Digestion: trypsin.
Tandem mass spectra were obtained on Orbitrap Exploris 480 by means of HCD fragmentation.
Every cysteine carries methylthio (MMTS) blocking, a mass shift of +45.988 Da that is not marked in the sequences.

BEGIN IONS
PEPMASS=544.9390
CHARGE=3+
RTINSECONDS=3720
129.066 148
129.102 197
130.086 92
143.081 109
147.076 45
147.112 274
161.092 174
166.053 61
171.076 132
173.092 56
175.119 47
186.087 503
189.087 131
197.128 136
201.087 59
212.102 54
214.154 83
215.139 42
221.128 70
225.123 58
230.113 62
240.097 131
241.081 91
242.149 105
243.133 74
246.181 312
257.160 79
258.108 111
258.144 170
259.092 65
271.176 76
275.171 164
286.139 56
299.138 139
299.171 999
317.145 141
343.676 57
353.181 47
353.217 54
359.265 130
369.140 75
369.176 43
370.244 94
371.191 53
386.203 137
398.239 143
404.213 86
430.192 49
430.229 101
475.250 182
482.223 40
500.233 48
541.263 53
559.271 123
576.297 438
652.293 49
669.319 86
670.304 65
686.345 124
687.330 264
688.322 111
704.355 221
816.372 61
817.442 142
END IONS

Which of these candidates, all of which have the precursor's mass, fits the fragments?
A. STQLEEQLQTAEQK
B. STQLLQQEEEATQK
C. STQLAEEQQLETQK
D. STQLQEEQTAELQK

Answer A: STQLEEQLQTAEQK. b and y ions matched to peaks: 12 for A, 7 for B, 5 for C and 8 for D.

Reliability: almost certain, 99%
Fragment annotation: [(129.102, "y1-18"), (130.086, "y1-17"), (147.112, "y1"), (161.092, "a2"), (171.076, "b2-18"), (173.092, "int TA"), (189.087, "b2"), (201.087, "int AE"), (212.102, "int TQ-18"), (214.154, "int QL-28"), (215.139, "int LE-28"), (225.123, "int LE-18"), (230.113, "int TQ"), (240.097, "int EQ-18"), (241.081, "int EE-18"), (242.149, "int QL"), (243.133, "int LE"), (257.160, "y2-18"), (258.108, "int EQ"), (258.144, "y2-17"), (259.092, "int EE"), (275.171, "y2"), (299.138, "b3-18"), (317.145, "b3"), (343.676, "y6-18^2+"), (353.181, "int QLE-18"), (371.191, "int QLE"), (386.203, "y3-18"), (404.213, "y3"), (430.192, "int QTAE"), (430.229, "b4"), (475.250, "y4"), (500.233, "int QLEE"), (541.263, "b5-18"), (559.271, "b5"), (576.297, "y5"), (670.304, "b6-18"), (686.345, "y6-18"), (687.330, "y6-17"), (704.355, "y6"), (816.372, "b7"), (817.442, "y7")]